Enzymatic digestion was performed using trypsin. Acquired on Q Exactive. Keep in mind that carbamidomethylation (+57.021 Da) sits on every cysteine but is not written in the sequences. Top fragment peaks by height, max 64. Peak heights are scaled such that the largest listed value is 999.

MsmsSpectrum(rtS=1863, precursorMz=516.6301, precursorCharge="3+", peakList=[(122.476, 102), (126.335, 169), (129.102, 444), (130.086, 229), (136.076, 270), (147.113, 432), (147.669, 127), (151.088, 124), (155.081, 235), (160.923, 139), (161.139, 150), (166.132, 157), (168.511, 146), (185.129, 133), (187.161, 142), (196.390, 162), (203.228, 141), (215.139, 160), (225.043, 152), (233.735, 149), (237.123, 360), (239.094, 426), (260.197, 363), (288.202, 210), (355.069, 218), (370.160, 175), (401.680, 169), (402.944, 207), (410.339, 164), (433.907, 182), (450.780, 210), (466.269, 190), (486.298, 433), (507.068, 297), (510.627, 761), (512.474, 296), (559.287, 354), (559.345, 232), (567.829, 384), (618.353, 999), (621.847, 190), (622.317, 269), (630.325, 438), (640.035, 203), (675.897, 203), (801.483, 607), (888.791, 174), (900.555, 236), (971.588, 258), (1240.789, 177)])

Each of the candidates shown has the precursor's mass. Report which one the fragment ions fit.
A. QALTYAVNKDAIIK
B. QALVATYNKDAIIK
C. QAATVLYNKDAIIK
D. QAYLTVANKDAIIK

Candidate A, QALTYAVNKDAIIK. Matched b and y ions per candidate: 10 for A, 5 for B, 4 for C and 6 for D.

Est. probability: 0.99
Fragment ions: y1-18 at 129.10 | y1-17 at 130.09 | imm Y at 136.08 | y1 at 147.11 | int. AL at 185.13 | int. LT at 215.14 | y2 at 260.20 | y8^2 at 450.78 | y9^2 at 486.30 | precursor-18^3 at 510.63 | b5-18 at 559.29 | y5 at 559.35 | y10^2 at 567.83 | y11^2 at 618.35 | b6-18 at 630.33 | y7 at 801.48 | y8 at 900.56 | y9 at 971.59